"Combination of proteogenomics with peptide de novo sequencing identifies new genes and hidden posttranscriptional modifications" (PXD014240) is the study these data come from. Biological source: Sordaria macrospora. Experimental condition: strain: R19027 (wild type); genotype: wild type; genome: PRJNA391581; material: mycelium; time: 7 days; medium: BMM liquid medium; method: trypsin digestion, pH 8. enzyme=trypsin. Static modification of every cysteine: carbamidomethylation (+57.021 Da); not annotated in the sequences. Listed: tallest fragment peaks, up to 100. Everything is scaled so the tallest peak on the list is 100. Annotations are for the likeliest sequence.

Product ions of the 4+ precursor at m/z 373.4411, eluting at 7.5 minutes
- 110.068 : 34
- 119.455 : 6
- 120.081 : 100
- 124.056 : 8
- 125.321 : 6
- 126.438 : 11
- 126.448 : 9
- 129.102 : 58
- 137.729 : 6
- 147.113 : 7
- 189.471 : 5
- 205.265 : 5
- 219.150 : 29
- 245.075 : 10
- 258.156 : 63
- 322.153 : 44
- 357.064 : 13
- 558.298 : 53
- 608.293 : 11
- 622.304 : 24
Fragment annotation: 322.15 y2 | 622.30 y5 | 608.29 y10^2+ | 558.30 y5-CH4SO | 258.16 b2-H2O | 245.08 internal DE | 110.07 imm. H | 120.08 imm. F
Candidates, best first:
#1 KFVDELHGKDM(ox)R, 90%
Calculated monoisotopic mass: 1489.7347 Da
Mass error: +0.4 ppm
Share of listed intensity explained: 68%
Neutral mass: 1489.735 Da
Order taken from the database: K1-F2, V3-H7, G8-D10, M11-R12